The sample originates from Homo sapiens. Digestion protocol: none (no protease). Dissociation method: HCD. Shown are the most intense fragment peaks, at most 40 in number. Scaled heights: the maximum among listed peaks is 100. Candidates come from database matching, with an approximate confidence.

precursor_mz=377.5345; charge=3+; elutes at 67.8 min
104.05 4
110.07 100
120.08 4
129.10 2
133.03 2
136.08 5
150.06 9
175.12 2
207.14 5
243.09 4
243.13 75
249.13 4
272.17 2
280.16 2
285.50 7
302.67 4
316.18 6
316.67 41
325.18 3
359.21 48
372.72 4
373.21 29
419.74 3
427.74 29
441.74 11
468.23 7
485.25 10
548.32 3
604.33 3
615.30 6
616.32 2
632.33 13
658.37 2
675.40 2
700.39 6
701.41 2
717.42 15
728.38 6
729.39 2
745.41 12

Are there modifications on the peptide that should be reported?
The answer is no.

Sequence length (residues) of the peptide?
Number of residues: 9.

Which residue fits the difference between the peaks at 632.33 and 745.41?
A difference of 113.08 is observed; it matches leucine or isoleucine (L/I), residue mass 113.08.

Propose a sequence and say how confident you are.
RRGDFIHVM (0.99)

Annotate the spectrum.
104.05 → imm M
110.07 → imm H
120.08 → imm F
150.06 → y1
243.13 → b4++
249.13 → y2
316.67 → b5++
373.21 → b6++
441.74 → b7++
468.23 → b4-NH3
604.33 → a5
615.30 → b5-NH3
632.33 → b5
717.42 → a6
728.38 → b6-NH3
745.41 → b6

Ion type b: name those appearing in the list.
b4, b5, b6 and b7.

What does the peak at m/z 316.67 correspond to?
What appears at m/z 316.67 is b5++, namely the first 5 residues (RRGDF), charge 2+.